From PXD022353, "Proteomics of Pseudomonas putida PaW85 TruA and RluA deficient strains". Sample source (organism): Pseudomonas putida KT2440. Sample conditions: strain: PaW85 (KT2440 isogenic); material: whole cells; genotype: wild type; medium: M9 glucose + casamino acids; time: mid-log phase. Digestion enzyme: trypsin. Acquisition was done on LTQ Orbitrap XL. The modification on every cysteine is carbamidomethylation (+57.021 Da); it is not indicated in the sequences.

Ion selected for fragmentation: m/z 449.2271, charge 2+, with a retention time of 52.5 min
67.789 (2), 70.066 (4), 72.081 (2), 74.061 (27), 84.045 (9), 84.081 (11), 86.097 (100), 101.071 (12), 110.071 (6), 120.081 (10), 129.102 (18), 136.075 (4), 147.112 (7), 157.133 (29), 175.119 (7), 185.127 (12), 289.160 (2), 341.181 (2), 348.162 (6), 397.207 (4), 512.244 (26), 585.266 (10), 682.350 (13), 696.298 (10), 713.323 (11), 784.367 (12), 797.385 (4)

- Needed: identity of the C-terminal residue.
  Lysine, symbol K.

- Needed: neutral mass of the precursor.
  First m/z − 1.00728, then × 2: 896.440 Da.

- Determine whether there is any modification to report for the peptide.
  Nope.

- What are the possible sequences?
  LAQGMSYK
Confidence in the match: probable, 95%
Other contenders: n/a

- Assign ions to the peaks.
  84.045: imm. Q-NH3; 84.081: imm. K-NH3; 86.097: imm. L/I; 101.071: imm. Q; 129.102: y1-H2O; 136.075: imm. Y; 147.112: y1; 157.133: a2; 185.127: b2; 348.162: y6-H2O^2+; 397.207: y3; 585.266: y5; 696.298: y6-NH3; 713.323: y6; 784.367: y7